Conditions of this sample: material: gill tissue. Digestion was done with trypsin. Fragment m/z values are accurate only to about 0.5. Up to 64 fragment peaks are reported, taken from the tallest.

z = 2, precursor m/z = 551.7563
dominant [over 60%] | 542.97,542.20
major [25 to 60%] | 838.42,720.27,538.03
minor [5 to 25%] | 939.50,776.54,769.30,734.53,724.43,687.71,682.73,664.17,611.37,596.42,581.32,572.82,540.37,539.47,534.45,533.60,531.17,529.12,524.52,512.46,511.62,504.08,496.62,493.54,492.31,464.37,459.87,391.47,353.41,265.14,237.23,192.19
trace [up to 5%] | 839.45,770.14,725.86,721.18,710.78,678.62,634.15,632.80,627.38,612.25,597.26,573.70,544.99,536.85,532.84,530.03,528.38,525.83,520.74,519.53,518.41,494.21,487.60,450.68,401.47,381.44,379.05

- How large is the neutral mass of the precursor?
  1101.498 Da, from (m/z − 1.00728) × 2.

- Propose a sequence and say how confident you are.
  YTNIDDFSK
Confidence in the match: 99%

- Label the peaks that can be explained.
  y7 (838.42), y5 (611.37), y6 (724.43), b2 (265.14), a2 (237.23), b4 (492.31), y7 iso1 (839.45), b3 (379.05), y3 (381.44), y5 iso1 (612.25)

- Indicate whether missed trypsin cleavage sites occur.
  No site was missed.

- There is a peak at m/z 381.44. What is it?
  m/z 381.44, ion y3, the last 3 residues (FSK), charge 1+.

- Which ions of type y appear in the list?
  y3, y5, y6 and y7.

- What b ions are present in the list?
  b2, b3 and b4.